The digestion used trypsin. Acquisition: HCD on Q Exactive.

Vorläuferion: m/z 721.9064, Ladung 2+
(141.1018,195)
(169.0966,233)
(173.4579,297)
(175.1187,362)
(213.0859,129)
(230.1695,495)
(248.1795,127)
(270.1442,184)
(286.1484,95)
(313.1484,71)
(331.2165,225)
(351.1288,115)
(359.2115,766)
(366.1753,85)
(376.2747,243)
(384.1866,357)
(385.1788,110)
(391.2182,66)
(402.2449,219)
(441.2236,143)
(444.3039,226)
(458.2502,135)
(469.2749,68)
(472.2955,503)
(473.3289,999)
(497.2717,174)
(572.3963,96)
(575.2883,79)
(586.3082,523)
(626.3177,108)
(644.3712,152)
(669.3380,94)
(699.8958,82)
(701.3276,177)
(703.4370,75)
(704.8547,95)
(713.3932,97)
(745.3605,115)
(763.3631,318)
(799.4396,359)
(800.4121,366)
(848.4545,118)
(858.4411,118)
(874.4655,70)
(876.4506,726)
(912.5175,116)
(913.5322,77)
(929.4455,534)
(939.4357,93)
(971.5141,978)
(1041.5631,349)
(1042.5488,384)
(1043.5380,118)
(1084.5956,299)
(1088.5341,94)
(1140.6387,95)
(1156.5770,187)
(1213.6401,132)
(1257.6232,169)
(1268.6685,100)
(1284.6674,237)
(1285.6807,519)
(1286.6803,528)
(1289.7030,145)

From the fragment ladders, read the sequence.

A neutral mass of 1441.798 Da follows from the precursor at m/z 721.9064 with charge 2+.

Series: y; read from: C-terminus; start: water plus a proton (19.018):
y1 175.1187: +156.1009 = R
y3 402.2449: +227.1262 = a gap that may be A + R, or L/I + N, or Q + V (this step gives no order)
y5 644.3712: +242.1263 = a gap that may be E + L/I (this step gives no order)
y7 874.4655: +230.0943 = a gap that may be E + T, or M + V (this step gives no order)
y8 971.5141: +97.0486 = P
y9 1084.5956: +113.0815 = L/I
From: last y ion; to: whole peptide (MH+); difference: 358.21 = E with the terminal +229.16

b-ion ladder, read starting at the N-terminus, from a single proton (1.007):
b1 359.2115: +358.2042 = E with the terminal +229.16
b2 472.2955: +113.0840 = L/I
b? 799.4396: +327.1441 = a gap that this step does not resolve
b? 912.5175: +113.0779 = L/I
b? 1041.5631: +129.0456 = E
b? 1140.6387: +99.0756 = V
From the last b ion to the whole peptide (MH+, less water): 284.16 = a gap that may be Q + R (this step gives no order)

b 1140.6387 plus y 175.1187 differs from the neutral mass plus two protons by 128.06 = Q

Combined: (tmt)-ELP(230.0943 Da)LEVQR. These steps give only the mass of each gap. L = Leu or Ile.

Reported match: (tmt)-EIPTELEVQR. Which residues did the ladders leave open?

The gap of 230.0943 is TE, calculated 230.090.
Its calculated mass is 1441.798 Da, and the precursor gives 1441.798.

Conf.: 0.99
Explained peaks: {"y1": 175.12, "tag ion": 230.17, "y2-NH3": 286.15, "a1": 331.22, "b1": 359.21, "y3": 402.24, "a2": 444.30, "b2": 472.30, "y5": 644.37, "precursor-NH3(2+)": 713.39, "b5": 799.44, "y7": 874.47, "b6": 912.52, "y8": 971.51, "b7": 1041.56, "y9": 1084.60, "b8": 1140.64}